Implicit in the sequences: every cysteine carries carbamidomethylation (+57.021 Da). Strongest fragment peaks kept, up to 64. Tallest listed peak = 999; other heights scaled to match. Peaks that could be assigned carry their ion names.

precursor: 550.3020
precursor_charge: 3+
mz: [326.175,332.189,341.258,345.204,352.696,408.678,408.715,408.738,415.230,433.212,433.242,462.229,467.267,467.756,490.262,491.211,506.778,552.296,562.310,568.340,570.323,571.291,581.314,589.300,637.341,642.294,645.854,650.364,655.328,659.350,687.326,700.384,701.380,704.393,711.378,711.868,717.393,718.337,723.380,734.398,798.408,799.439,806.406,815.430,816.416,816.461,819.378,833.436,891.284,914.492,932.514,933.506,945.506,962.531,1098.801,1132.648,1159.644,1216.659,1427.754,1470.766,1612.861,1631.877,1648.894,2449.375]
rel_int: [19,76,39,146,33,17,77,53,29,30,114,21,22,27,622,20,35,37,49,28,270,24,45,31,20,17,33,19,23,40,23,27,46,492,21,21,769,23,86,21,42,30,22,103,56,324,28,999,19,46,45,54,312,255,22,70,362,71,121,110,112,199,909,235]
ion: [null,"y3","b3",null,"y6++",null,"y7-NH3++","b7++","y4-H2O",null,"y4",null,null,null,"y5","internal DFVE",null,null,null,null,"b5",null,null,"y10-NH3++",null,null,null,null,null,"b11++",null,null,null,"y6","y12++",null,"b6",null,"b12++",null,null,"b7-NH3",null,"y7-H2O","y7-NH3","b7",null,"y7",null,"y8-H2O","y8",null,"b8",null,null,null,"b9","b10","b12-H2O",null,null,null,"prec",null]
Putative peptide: KVINDFVEK(hib)GTQGK (confidence 90%)
Molecular formula: C73H121N19O24
Calculated mass: 1647.8832 Da
Precursor error: +0.6 ppm
Intensity explained: 76%
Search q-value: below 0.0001

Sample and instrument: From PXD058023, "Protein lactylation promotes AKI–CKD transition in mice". In terms of species, the sample is from Mus musculus. Recorded for this sample: material: kidney. Digestion was done with trypsin. The spectra were recorded on timsTOF Pro. Fragments with a clear isotope pattern were recalculated as singly charged ions.